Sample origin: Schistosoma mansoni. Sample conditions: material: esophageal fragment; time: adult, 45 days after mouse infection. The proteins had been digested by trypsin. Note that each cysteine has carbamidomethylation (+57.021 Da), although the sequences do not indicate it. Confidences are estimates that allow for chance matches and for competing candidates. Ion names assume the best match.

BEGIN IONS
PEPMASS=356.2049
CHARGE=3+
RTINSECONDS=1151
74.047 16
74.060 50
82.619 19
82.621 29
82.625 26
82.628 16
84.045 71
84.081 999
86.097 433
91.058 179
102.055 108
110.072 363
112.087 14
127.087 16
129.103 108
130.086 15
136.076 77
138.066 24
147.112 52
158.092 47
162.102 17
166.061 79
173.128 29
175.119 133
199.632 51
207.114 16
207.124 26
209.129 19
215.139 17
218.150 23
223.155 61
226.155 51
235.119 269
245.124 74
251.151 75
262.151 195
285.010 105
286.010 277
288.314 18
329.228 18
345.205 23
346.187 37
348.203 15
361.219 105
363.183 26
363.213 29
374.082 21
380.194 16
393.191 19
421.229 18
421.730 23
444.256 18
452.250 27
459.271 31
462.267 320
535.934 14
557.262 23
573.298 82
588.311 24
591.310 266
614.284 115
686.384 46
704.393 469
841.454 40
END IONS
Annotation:
  175.119 y(1)+ +R
  262.151 y(2)+ +S
  361.219 y(3)+ +V
  462.267 y(4)+ +T
  591.310 y(5)+ +E
  704.393 y(6)+ +L
  841.454 y(7)+ +H
  421.229 y(7)++
  226.155 b(2)+ +KP
  363.213 b(3)+ +H
  158.092 y(1)-NH3+
  245.124 y(2)-NH3+
  444.256 y(4)-H2O+
  573.298 y(5)-H2O+
  686.384 y(6)-H2O+
  209.129 b(2)-NH3+
  345.205 b(3)-H2O+
  346.187 b(3)-NH3+
  459.271 b(4)-NH3+
  588.311 b(5)-NH3+
  207.124 PH-CO internal
  223.155 HL-CO internal
  235.119 PH internal
  251.151 HL internal
  348.203 PHL internal
  380.194 HLE internal
  74.060 imm(T)
  84.045 imm(E-H2O)
  84.081 imm(K-NH3)
  86.097 imm(L/I)
  102.055 imm(E)
  110.072 imm(H)
  112.087 imm(R-NH3)
Ranking:
- KPHLETVSR, probability 0.99
Mods: none
Share of listed intensity explained: 75%
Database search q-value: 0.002
Organism: Schistosoma mansoni
Precursor neutral mass: 1065.593 Da